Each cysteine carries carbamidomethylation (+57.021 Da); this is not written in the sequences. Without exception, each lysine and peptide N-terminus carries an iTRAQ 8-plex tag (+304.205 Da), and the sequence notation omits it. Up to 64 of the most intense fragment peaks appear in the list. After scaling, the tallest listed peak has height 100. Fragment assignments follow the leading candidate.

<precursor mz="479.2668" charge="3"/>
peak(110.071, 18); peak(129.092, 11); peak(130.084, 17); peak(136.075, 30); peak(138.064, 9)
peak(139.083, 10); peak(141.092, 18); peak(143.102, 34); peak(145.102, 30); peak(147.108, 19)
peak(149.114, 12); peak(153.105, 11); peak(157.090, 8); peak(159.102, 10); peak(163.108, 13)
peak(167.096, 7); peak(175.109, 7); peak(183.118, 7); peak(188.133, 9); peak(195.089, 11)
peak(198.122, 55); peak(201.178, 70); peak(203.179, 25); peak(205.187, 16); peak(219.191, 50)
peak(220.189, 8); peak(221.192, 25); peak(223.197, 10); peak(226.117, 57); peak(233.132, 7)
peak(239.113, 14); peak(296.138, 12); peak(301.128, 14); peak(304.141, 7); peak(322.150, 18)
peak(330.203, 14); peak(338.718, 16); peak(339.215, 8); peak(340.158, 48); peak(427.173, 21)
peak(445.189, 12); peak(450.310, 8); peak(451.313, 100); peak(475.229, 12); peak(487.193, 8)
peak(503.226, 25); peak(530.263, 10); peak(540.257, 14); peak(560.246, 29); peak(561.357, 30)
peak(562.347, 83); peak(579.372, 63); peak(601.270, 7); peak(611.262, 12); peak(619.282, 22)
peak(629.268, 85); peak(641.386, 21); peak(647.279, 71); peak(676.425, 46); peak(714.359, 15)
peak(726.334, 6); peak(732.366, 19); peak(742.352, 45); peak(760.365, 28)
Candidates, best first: unidentified

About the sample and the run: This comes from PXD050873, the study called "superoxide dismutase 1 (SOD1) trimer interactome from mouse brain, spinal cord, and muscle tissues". Organism of origin: Mus musculus. The study seeks proteins that bind SOD1 oligomers (trimers) in mouse tissues. Purified SOD1 proteins were coupled to magnetic beads and used as bait in pull-downs from wild-type mouse brain, spinal cord and skeletal muscle lysates, and bound proteins were identified by mass spectrometry; the runs here cover spinal cord and skeletal muscle pull-downs with two SOD1 mutant baits. Tissue homogenized for total protein; purified SOD1 dimer/trimer proteins covalently linked to magnetic carboxyl beads for pull-down; bound proteins eluted and identified by MALDI TOF/TOF mass spectrometry (5800 TOF/TOF), results processed in Scaffold. Peptides were produced with trypsin as the protease. Instrument: 5800 TOF/TOF.